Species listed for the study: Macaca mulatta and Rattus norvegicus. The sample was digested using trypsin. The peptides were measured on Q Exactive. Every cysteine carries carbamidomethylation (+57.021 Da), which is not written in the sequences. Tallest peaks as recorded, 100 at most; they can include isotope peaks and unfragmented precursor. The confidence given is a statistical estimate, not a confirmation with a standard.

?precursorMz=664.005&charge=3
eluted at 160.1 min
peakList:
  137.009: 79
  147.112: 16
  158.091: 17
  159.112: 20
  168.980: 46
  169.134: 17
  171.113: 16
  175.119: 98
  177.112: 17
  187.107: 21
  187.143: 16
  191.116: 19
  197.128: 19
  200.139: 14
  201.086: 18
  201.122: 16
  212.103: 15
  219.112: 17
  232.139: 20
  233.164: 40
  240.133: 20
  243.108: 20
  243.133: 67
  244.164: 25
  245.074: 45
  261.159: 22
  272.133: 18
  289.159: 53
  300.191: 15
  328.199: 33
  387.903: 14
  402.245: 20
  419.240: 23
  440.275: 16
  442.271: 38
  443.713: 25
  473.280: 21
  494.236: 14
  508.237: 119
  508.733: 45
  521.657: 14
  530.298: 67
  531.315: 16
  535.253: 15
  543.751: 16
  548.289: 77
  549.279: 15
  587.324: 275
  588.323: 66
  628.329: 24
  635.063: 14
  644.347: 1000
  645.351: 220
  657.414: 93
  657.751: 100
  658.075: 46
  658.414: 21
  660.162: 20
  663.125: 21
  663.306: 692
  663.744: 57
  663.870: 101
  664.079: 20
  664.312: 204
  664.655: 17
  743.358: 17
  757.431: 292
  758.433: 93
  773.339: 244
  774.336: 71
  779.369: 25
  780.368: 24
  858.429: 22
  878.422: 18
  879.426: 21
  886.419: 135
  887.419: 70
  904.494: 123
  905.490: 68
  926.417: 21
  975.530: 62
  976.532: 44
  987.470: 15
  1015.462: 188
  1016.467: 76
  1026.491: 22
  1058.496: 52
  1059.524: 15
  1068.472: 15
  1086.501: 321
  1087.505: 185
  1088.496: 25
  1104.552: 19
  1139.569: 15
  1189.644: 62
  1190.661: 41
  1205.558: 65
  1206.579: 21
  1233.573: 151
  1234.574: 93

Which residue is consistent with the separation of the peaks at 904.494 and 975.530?
The separation is 71.036, consistent with alanine (A) at residue mass 71.037.

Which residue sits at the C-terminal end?
Arginine, symbol R.

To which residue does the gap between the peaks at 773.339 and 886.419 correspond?
Gap 113.080: leucine or isoleucine (L/I), residue mass 113.084.

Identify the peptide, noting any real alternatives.
ERTAADELEAFLGGGALGGR
How sure: high
Runners-up: n/a

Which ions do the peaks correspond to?
158.091: y(1)-NH3, 171.113: internal-LG, 175.119: y(1), 191.116: internal-AF-CO, 201.086: internal-EA, 219.112: internal-AF, 232.139: y(2), 233.164: internal-FL-CO, 243.108: internal-GGGA, 243.133: internal-EL, 245.074: internal-DE, 261.159: internal-FL, 272.133: y(3)-NH3, 289.159: y(3), 402.245: y(4), 443.713: b(8)++, 473.280: y(5), 508.237: b(9)++, 530.298: y(6), 543.751: b(10)++, 587.324: y(7), 588.323: y(7) 13C, 644.347: y(8), 645.351: y(8) 13C, 757.431: y(9), 758.433: y(9) 13C, 773.339: b(7), 774.336: b(7) 13C, 858.429: a(8), 886.419: b(8), 887.419: b(8) 13C, 904.494: y(10), 905.490: y(10) 13C, 975.530: y(11), 976.532: y(11) 13C, 987.470: a(9), 1015.462: b(9), 1016.467: b(9) 13C, 1068.472: b(10)-H2O, 1086.501: b(10), 1087.505: b(10) 13C, 1233.573: b(11), 1234.574: b(11) 13C

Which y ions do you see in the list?
y1, y2, y3, y4, y5, y6, y7, y8, y9, y10 and y11.

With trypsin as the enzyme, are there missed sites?
1 altogether: after R2.